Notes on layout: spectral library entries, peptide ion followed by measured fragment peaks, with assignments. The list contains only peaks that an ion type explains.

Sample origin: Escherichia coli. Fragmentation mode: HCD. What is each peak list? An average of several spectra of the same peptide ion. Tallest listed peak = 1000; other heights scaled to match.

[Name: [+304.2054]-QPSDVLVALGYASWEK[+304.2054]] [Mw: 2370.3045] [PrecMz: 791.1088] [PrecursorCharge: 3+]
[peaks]
101.072 / 282 "Q immonium"; 102.056 / 264 "E immonium"; 136.077 / 797 "Y immonium"; 159.093 / 286 "W immonium"; 305.212 / 370 "intact tag"; 433.272 / 944 "b1"
451.320 / 1000 "y1"; 580.364 / 345 "y2"; 732.386 / 323 "b4"; 831.457 / 640 "b5"; 853.481 / 273 "y4"; 944.542 / 733 "b6"
1144.609 / 232 "y7"
Confidence: 0.99